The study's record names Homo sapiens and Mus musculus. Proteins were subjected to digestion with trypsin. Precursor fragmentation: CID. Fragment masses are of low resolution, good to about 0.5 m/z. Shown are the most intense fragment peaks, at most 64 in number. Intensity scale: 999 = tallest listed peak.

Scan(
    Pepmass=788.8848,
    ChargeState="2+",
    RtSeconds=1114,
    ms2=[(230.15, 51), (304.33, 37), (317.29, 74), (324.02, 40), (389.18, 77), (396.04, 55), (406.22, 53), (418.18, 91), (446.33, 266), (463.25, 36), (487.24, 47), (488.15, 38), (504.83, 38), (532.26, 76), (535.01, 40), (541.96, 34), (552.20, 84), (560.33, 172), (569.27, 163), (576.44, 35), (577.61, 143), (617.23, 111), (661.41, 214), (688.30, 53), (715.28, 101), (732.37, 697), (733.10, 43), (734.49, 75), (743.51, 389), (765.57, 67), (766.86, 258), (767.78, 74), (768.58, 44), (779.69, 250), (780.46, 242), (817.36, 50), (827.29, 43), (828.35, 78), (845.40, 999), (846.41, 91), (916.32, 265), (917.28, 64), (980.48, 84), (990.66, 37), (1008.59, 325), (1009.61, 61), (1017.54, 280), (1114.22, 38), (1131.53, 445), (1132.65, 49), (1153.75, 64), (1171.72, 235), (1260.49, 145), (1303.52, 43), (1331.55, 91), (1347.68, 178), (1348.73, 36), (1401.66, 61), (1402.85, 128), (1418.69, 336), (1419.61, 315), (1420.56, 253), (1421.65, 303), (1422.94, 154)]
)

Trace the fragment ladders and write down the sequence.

The precursor, m/z 788.8848 with charge state 2+, has neutral mass 1575.755 Da.

y series, reading in from the C-terminus, initial value water plus a proton (19.018):
y(n) 406.22: +387.20 = a stretch that the mass alone does not identify
y(n) 569.27: +163.05 = Y
y(n) 732.37: +163.10 = Y
y(n) 845.40: +113.03 = L/I
y(n) 1017.54: +172.14 = a gap (could be A + T, or D + G, in either order)
Last y ion to whole peptide (MH+): 559.22 = a stretch that the mass alone does not identify

With a proton (1.007) as the starting point, the b ladder from the N-terminus reads:
b(n) 560.33: +559.32 = a stretch that the mass alone does not identify
b(n) 661.41: +101.08 = T
b(n) 1008.59: +347.18 = a stretch that the mass alone does not identify
b(n) 1171.72: +163.13 = Y
b(n) 1331.55: +159.83 = C(+57.02)
b(n) 1402.85: +71.30 = A
Last b ion to MH+ minus water: 155.90 = R

b 661.41 plus y 845.40 differs from the neutral mass plus two protons by 70.96 = A

So far the sequence reads {559.32}TALYYC[Carbamidomethyl]AR, with masses in place of the unread parts. L stands for leucine or isoleucine, which have the same mass.

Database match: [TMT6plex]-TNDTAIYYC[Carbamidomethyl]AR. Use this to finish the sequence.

[TMT6plex]-TND accounts for the 559.32 gap (calc. 559.280).
Whole peptide: calculated 1575.755 Da, measured 1575.755.

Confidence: 99%
Peak labels: 389.18 = y_3-NH3, 406.22 = y_3, 532.26 = a_3, 552.20 = y_4-NH3, 560.33 = b_3, 569.27 = y_4, 661.41 = b_4, 715.28 = y_5-NH3 or b_5-NH3, 732.37 = y_5, 779.69 = precursor-H2O(2+), 845.40 = y_6, 846.41 = y_6+i, 990.66 = b_7-H2O, 1008.59 = b_7, 1009.61 = b_7+i, 1017.54 = y_8, 1153.75 = b_8-H2O, 1171.72 = b_8, 1331.55 = b_9, 1402.85 = b_10